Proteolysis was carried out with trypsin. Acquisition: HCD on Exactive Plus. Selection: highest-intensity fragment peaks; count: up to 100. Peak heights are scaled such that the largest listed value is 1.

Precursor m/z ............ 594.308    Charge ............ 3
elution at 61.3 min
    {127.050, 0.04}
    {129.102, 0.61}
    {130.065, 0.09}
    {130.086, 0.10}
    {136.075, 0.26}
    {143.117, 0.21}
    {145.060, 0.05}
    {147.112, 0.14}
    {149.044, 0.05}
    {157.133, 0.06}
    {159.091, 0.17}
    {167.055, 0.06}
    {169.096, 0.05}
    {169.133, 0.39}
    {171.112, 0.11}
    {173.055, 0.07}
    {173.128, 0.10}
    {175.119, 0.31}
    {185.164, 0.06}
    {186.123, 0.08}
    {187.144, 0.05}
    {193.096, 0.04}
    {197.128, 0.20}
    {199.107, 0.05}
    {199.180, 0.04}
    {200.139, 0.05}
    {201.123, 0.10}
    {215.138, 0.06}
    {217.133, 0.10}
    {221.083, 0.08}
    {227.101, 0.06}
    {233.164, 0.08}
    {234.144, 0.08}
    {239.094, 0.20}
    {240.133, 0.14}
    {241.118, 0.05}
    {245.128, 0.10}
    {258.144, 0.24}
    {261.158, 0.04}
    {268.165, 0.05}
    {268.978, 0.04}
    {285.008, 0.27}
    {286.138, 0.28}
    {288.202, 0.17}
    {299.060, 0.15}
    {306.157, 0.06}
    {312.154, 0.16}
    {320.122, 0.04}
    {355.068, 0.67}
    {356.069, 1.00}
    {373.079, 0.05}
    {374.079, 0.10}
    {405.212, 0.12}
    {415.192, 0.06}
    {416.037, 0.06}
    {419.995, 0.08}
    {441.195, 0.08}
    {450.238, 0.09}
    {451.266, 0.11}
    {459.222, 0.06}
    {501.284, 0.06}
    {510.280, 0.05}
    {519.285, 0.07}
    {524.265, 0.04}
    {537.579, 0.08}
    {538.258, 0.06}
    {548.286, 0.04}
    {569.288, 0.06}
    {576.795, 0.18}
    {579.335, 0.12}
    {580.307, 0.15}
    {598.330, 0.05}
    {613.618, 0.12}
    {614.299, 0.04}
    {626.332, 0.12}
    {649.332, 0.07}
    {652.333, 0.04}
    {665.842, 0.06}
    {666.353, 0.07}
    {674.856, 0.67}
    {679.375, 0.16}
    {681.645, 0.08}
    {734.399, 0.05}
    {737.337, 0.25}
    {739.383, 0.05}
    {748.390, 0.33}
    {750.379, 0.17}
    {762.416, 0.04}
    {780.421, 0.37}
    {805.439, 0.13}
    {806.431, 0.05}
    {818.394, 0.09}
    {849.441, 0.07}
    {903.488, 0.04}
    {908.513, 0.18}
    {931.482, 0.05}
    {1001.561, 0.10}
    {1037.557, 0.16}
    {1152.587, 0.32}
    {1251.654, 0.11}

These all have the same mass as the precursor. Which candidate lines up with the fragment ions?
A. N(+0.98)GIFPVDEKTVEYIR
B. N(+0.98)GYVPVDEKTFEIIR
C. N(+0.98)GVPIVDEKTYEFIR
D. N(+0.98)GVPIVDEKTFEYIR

Which one? A, N(+0.98)GIFPVDEKTVEYIR.

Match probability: 98%
Annotated peaks: {"y1": 175.119, "y2": 288.202, "y3": 451.266, "y4": 580.307, "y5": 679.375, "y6": 780.421, "y7": 908.513, "y8": 1037.557, "y8^2": 519.285, "y9": 1152.587, "y9^2": 576.795, "y10": 1251.654, "y10^2": 626.332, "y11^2": 674.856, "y12^2": 748.390, "b2": 173.055, "b3": 286.138, "y6-18": 762.416, "y8-18^2": 510.280, "y12-18^2": 739.383, "b4-18": 415.192, "a2": 145.060, "a3": 258.144, "int(PVD)": 312.154, "int(PVDE)": 441.195, "int(FPVD)": 459.222, "int(PVDEK)": 569.288, "Y immonium": 136.075}